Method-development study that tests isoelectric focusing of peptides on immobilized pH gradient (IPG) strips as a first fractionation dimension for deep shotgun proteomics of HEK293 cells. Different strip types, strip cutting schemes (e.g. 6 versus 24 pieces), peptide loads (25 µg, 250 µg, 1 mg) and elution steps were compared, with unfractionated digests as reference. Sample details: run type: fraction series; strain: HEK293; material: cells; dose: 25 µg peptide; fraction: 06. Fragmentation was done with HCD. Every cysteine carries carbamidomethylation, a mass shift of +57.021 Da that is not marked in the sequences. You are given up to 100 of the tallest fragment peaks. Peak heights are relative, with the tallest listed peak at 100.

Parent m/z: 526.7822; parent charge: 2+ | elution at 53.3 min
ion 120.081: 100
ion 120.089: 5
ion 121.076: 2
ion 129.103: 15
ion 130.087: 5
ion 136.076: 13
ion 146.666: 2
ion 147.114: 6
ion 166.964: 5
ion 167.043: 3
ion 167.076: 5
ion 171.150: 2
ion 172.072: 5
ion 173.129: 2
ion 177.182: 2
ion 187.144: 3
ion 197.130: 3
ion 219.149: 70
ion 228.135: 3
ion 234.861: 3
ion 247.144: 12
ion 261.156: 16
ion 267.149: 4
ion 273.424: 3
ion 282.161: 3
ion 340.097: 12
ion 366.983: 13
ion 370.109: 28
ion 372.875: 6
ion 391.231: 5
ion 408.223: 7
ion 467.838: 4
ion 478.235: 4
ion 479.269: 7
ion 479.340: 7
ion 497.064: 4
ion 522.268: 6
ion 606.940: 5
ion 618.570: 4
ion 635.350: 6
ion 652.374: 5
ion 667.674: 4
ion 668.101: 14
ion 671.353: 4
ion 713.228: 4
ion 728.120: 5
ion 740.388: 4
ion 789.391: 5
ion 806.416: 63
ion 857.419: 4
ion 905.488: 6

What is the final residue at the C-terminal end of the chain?
K, that is, lysine.

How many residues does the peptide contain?
Number of residues: 9.

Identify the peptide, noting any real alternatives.
FVGNLNFNK, high, 99%

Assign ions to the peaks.
imm. F 120.081
a2+ 219.149
y7+ 806.416
y2+ 261.156
y1-H2O+ 129.103
b2+ 247.144
y3+ 408.223
y4+ 522.268
y5+ 635.350
y8+ 905.488
y1+ 147.114
y1-NH3+ 130.087
y7-NH3+ 789.391
GN internal 172.072
NL internal 228.135

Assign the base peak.
mz=120.081; ion=imm. F; description=the immonium ion of phenylalanine

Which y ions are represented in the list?
y1, y2, y3, y4, y5, y7 and y8.